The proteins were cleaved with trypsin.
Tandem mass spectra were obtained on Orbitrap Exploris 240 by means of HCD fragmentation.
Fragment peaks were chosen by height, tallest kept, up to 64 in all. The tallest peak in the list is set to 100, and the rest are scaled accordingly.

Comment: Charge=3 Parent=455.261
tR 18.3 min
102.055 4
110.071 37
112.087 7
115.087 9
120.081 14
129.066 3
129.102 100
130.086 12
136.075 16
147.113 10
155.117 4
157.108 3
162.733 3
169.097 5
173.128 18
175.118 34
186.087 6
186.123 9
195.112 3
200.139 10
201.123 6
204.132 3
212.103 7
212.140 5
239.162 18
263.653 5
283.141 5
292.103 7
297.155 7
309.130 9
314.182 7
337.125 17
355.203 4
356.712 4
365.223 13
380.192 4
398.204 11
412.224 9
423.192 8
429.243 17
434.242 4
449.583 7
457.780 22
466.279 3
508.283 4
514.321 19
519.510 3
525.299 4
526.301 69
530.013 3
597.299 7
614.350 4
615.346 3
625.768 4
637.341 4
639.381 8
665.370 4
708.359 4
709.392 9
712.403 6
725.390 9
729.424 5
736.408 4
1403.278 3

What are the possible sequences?
KGQPDAKIPPNAK
Est. probability: 99%

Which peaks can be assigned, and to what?
129.102 is y1-H2O; 130.086 is y1-NH3; 147.113 is y1; 169.097 is b2-NH3; 186.123 is b2; 200.139 is y2-H2O; 201.123 is y2-NH3; 263.653 is y5++; 283.141 is int. GQP; 297.155 is b3-NH3; 314.182 is b3; 380.192 is int. PPNA; 429.243 is y4; 449.583 is p-NH3+++; 508.283 is b10-NH3++; 525.299 is int. PDAKI; 526.301 is y5; 597.299 is b6; 639.381 is y6; 725.390 is b7